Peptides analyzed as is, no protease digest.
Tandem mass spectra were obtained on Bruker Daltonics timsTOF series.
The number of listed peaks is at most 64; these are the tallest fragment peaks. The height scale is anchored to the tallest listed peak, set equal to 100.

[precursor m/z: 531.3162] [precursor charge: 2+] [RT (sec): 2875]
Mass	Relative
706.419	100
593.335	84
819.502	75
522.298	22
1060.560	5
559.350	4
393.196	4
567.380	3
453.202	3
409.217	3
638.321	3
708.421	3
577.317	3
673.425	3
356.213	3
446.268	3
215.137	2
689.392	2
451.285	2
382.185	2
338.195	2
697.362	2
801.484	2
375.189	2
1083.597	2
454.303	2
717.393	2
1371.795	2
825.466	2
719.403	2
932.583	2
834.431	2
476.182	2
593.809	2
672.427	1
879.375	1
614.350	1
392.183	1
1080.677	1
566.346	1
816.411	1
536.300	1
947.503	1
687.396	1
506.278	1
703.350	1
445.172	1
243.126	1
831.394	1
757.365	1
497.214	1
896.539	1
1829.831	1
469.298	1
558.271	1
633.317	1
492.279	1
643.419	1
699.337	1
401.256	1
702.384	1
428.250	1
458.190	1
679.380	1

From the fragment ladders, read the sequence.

The uncharged mass of the precursor at m/z 531.3162 (2+) is 1060.618 Da.

Beginning at water plus a proton (19.018), read the y ions from the C-terminus:
y? 409.217: +390.199 = a stretch of undetermined residues
y? 522.298: +113.081 = L/I
y? 593.335: +71.037 = A
y? 706.419: +113.084 = L/I
y? 819.502: +113.083 = L/I
y? 932.583: +113.081 = L/I
Difference between MH+ and the last y ion: 129.04 = E

Take a proton (1.007) as the start and read the b series from the N-terminus:
b? 356.213: +355.206 = a stretch of undetermined residues
b? 469.298: +113.085 = L/I
b? 896.539: +427.241 = a stretch of undetermined residues
MH+ - H2O - last b ion: 147.08 = F

Between the cleavages of b 896.539 and y 409.217, by the precursor mass: 243.12 = possibly D + K, or R + S

Combined: ELLLAL<243.12>F. These steps give only the mass of each gap. Any L could be I.

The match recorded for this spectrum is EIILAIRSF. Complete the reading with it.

243.12 Da is RS, whose residues add up to 243.133.
The peptide's calculated mass is 1060.628 Da.

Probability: 0.99
Peaks accounted for: 215.137 a2, 356.213 b3, 409.217 y3, 451.285 b4-H2O, 454.303 internal LAIR, 469.298 b4, 522.298 y4, 593.335 y5, 689.392 y6-NH3, 706.419 y6, 801.484 y7-H2O, 819.502 y7, 896.539 b8, 932.583 y8